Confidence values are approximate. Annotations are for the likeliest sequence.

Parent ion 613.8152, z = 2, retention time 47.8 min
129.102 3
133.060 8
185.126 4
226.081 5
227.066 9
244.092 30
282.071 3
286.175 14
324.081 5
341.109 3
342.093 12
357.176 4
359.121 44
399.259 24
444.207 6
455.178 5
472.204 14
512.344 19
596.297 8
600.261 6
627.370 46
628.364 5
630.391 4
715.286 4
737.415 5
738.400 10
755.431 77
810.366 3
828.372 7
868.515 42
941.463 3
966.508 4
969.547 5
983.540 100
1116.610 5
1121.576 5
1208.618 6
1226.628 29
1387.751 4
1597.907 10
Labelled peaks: 755.431 y6, 868.515 y7 +L, 983.540 y8 +D, 244.092 b2 +NE, 359.121 b3 +D, 472.204 b4 +L, 737.415 y6-H2O, 738.400 y6-NH3, 966.508 y8-NH3, 226.081 b2-H2O, 227.066 b2-NH3, 341.109 b3-H2O, 342.093 b3-NH3, 455.178 b4-NH3, 444.207 a4, 1226.628 precursor
ID: NEDLSHSLRR [very likely]
Elemental formula: C49H83N19O18 | Monoisotopic mass: 1225.6163 Da | Bonds covered: 3 of 9 | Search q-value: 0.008 | Precursor neutral mass: 1225.616 Da | Residues whose order the peaks leave open: N1-E2, S5-R10

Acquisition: Digestion: trypsin.